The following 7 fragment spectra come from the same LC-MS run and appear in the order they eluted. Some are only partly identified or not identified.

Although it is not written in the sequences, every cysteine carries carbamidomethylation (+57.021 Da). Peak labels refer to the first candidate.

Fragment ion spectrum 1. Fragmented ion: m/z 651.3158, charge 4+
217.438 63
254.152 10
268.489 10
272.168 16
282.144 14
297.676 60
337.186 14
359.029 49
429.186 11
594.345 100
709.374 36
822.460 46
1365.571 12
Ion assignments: 594.35 [y5], 297.68 [y5 2+], 822.46 [y7], 709.37 [y6], 282.14 [b3-H2O], 429.19 [b4-H2O]
Match: EGLM[+15.9949]TTIHAYTGDQM[+15.9949]VLDGPHRK
Conf.: possible

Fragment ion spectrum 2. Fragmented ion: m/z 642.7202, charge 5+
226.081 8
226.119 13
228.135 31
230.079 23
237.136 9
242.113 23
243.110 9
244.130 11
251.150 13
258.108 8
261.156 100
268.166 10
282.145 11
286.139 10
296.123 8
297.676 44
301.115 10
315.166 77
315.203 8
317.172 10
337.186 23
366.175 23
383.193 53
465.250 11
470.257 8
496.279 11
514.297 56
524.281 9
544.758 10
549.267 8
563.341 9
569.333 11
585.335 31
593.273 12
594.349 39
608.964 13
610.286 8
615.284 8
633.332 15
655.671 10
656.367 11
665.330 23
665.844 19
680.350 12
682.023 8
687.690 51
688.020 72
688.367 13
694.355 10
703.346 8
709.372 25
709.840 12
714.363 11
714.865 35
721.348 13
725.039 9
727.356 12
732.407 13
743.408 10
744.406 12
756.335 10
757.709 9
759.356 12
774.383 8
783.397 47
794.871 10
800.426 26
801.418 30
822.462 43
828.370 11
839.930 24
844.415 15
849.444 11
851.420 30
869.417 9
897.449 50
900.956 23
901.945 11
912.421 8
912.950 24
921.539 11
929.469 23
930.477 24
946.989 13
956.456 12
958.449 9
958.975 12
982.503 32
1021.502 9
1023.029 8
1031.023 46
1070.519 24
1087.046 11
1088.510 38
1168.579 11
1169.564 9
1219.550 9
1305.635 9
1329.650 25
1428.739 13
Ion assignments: 261.16 [y2], 315.17 [b3], 688.02 [y19 3+ isotope], 383.19 [internal PAVD], 687.69 [y19 3+], 897.45 [y16 2+], 783.40 [y14 2+], 1031.02 [y19 2+], 1088.51 [y10], 714.87 [y13 2+], 982.50 [y18 2+], 1329.65 [y12], 839.93 [y15 2+], 1070.52 [y10-H2O], 366.18 [internal DIH], 665.33 [y12 2+], 633.33 [internal PAVDIH], 946.99 [y17 2+], 721.35 [b7], 1428.74 [y13], 244.13 [y2-NH3], 301.12 [internal ADN], 286.14 [internal AVD], 268.17 [internal PAV], 544.76 [y10 2+], 774.38 [b8-H2O], 703.35 [b7-H2O], 258.11 [internal AAD], 549.27 [b5]
Match: SQVFSTAADNQPAVDIHVLQGERPMAADNK
Conf.: probable

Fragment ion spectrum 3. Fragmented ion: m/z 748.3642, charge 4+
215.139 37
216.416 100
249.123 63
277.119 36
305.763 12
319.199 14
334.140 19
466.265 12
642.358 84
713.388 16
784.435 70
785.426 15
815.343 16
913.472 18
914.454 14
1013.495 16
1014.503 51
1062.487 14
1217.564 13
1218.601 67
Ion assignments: 642.36 [y5], 784.44 [y7], 215.14 [b2], 913.47 [y8], 713.39 [y6], 815.34 [b8]
Match: ITDANGNEVTGVSVDNYTNLEAAPQEIR
Conf.: possible

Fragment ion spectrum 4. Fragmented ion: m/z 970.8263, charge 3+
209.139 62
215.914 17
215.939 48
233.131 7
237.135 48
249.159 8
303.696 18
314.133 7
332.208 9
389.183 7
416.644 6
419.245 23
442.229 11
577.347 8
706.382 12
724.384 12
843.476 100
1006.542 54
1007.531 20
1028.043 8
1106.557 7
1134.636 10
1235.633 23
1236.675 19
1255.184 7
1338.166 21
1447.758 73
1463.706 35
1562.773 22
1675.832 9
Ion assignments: 843.48 [y7], 1447.76 [y12], 209.14 [a2], 1006.54 [y8], 237.14 [b2], 1463.71 [b14], 419.25 [y3], 1562.77 [y13], 724.38 [y12 2+], 706.38 [b6], 442.23 [internal PDTK], 1134.64 [y9], 332.21 [b3-H2O], 577.35 [b5], 314.13 [internal PDT], 1106.56 [b11]
Match: HVLNLEGANSAELDPDTKYPVIDIMR
Conf.: probable

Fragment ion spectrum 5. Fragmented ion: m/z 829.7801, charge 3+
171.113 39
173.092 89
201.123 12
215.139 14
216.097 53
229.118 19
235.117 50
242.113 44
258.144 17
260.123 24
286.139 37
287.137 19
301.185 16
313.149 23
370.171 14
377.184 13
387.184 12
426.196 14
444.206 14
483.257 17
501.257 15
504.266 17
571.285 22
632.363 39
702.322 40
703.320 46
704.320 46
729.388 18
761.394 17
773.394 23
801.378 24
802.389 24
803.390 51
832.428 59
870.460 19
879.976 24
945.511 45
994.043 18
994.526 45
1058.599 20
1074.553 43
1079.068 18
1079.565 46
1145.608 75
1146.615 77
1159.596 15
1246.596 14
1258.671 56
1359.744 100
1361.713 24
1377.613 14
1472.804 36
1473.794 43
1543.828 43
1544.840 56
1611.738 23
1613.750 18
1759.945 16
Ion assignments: 1359.74 [y12], 173.09 [b2], 1146.62 [y10 isotope], 1145.61 [y10], 832.43 [y7], 1544.84 [y14 isotope], 1258.67 [y11], 216.10 [internal SQ], 945.51 [y8], 242.11 [b3-H2O], 1543.83 [y14], 1074.55 [y9], 632.36 [y5], 171.11 [internal GL], 286.14 [internal GLD], 1472.80 [y13], 879.98 [y16 2+], 260.12 [b3], 313.15 [b4-H2O], 229.12 [internal LD], 994.04 [y18 2+], 729.39 [b8], 1079.07 [y20 2+], 761.39 [y6], 258.14 [y2-H2O], 504.27 [y4], 483.26 [b6-H2O], 501.26 [b6], 370.17 [b5-H2O], 215.14 [internal LT], 444.21 [internal DLSQ], 387.18 [y3-H2O], 201.12 [internal LS]
Match: TASAGLDLSQALTLAEIAEKVEEK
Conf.: confident

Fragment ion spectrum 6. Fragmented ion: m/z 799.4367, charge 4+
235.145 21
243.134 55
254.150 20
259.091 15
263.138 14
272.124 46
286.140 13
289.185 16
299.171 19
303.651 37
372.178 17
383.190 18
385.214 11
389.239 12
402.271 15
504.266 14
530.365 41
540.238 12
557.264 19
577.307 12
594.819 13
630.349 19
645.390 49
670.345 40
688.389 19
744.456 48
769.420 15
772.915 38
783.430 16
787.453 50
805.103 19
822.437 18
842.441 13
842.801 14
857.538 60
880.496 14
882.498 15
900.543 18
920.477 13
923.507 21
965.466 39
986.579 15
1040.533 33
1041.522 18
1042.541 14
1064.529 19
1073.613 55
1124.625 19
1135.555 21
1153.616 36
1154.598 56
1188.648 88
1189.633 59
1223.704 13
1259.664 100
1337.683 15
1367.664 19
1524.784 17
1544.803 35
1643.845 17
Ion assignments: 1259.66 [y12], 1188.65 [y11], 857.54 [y8], 243.13 [internal LE], 1073.61 [y10], 645.39 [y6], 744.46 [y7], 272.12 [internal VGD], 530.37 [y5], 670.35 [b6], 772.92 [y15 2+], 1544.80 [y15], 299.17 [b3], 557.26 [b5], 630.35 [y12 2+], 822.44 [y16 2+], 1643.85 [y16], 1524.78 [b29 2+], 289.19 [y3], 783.43 [b7], 259.09 [internal EE], 402.27 [y4], 986.58 [y9], 286.14 [internal LGD], 594.82 [y11 2+], 540.24 [b5-NH3]
Match: ANLEEILGDRVELVVGDIADSELVDKLAAK
Conf.: confident
Probably mixed in: KYGGFDSPIVAYSILVIADIEK, charge 3, m/z 800.10; its peaks: 389.24 [y3], 504.27 [y4], 787.45 [y7], 965.47 [b9], 1064.53 [b10]

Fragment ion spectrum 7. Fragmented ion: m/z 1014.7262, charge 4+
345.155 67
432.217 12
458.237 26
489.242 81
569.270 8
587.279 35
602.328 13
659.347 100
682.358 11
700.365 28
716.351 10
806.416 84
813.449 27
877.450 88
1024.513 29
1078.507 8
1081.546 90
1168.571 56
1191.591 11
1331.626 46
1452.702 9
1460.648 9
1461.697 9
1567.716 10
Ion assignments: 659.35 [y6], 1081.55 [y10], 877.45 [y8], 806.42 [y7], 489.24 [y4], 345.16 [b3], 1168.57 [y11], 1331.63 [y12], 587.28 [b5], 1024.51 [y9], 700.37 [b6], 813.45 [b7], 458.24 [b4], 602.33 [y5], 432.22 [y3], 682.36 [b6-H2O], 569.27 [b5-H2O]
Match: TGWIEILGAGMVHPSVLEMSGVDSEEYSGFAFGLGQER
Conf.: probable

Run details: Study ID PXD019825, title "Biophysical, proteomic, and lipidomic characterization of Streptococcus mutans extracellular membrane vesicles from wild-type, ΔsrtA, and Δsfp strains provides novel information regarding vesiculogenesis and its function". Sample species: Streptococcus mutans serotype C. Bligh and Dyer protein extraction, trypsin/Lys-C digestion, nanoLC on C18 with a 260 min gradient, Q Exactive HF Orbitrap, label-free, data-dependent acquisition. Experimental condition: material: cytoplasmic membrane; medium: Terleckyj defined medium; genotype: srtA deletion. Protease for the digest: trypsin. Mass spectrometer: Q Exactive HF.